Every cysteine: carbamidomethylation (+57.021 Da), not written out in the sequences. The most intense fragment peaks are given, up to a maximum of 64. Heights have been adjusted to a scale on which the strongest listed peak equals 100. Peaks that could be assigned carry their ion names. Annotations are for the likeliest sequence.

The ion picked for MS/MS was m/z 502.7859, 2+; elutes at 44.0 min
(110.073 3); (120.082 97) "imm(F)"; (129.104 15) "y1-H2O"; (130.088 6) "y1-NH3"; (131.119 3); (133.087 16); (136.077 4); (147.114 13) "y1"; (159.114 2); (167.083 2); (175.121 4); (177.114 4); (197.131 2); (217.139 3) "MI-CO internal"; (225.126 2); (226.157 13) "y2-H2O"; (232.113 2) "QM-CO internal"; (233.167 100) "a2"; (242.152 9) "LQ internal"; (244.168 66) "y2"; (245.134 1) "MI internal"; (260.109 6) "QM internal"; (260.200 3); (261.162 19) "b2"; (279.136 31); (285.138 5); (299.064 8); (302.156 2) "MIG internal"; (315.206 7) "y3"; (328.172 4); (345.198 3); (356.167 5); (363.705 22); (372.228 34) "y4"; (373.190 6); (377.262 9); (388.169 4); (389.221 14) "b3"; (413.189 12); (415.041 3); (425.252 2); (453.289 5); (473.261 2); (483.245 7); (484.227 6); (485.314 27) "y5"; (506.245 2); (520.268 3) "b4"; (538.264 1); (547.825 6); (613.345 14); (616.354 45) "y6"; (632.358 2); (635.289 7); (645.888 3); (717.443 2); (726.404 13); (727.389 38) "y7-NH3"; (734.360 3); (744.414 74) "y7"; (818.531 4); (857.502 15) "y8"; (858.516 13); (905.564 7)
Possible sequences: {"FLQMIGAPK": "very high, 99%"}
Modified residues: none | Molecular formula: C47H77N11O11S | Monoisotopic mass: 1003.5525 Da | Precursor mass error: +4.7 ppm | Explained intensity: 70% | Bond coverage: 8 of 8 | Precursor neutral mass: 1003.557 Da

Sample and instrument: The biological source of the sample is Homo sapiens. Peptide fragmentation: HCD.